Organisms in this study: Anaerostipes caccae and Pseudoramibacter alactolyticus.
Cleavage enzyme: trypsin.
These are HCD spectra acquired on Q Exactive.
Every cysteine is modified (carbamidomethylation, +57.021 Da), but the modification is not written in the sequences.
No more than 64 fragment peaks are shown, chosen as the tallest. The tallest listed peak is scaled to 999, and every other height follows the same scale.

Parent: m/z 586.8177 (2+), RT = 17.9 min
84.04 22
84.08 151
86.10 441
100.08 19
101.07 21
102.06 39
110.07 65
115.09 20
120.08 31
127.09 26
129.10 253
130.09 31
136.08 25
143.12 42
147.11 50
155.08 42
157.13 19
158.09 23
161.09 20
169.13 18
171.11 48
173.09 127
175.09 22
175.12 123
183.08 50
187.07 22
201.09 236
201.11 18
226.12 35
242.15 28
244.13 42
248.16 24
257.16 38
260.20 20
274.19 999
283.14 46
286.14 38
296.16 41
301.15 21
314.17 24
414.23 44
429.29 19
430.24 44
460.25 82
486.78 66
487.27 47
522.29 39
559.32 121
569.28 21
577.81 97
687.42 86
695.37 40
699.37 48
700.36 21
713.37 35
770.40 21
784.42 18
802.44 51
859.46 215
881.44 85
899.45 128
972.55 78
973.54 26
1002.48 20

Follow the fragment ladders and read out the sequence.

For the precursor at m/z 586.8177 in charge state 2+, the neutral mass is 1171.621 Da.

Reading from the C-terminal end, the y series starts at water plus a proton (19.018):
y1 175.12: +156.10 = R
y2 274.19: +99.07 = V
y? 460.25: +186.06 = a gap (could be W, or A + D, or E + G, in either order)
y? 559.32: +99.07 = V
y? 687.42: +128.10 = K
y? 802.44: +115.02 = D
y? 859.46: +57.02 = G
y? 972.55: +113.09 = L/I
From the final y ion to the whole peptide (MH+): 200.08 = a gap (could be A + E, in either order)

b series, N-terminal residue first, counted from a proton (1.007):
b2 201.09: +200.08 = a gap (could be A + E, in either order)
b3 314.17: +113.08 = L/I
b? 784.42: +470.25 = a stretch of undetermined residues
b? 899.45: +115.03 = D
From the final b ion to the whole peptide (MH+ minus water): 255.17 = a gap (could be R + V, in either order)

Joining the ladders at b 784.42 and y 460.25: 71.03 = A

Partial sequence: <200.08>LGDKVADVR. L stands for leucine or isoleucine, which have the same mass.

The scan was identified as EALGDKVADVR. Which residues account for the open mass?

200.08: EA, 200.080 by calculation
Its calculated mass is 1171.620 Da, and the precursor gives 1171.621.

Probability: 99%
Assignments:
mz,ion
175.12,y(1)
274.19,y(2)
460.25,y(4)
559.32,y(5)
687.42,y(6)
802.44,y(7)
859.46,y(8)
430.24,y(8) 2+
972.55,y(9)
486.78,y(9) 2+
522.29,y(10) 2+
201.09,b(2)
314.17,b(3)
784.42,b(8)
899.45,b(9)
158.09,y(1)-NH3
257.16,y(2)-NH3
183.08,b(2)-H2O
296.16,b(3)-H2O
695.37,b(7)-H2O
881.44,b(9)-H2O
102.06,a(1)
173.09,a(2)
577.81,precursor-H2O 2+
143.12,internal-LG-CO
171.11,internal-LG
187.07,internal-AD
242.15,internal-ALG
244.13,internal-DK
286.14,internal-LGD
301.15,internal-GDK
414.23,internal-LGDK
84.04,immonium E-H2O
84.08,immonium K-NH3
86.10,immonium L/I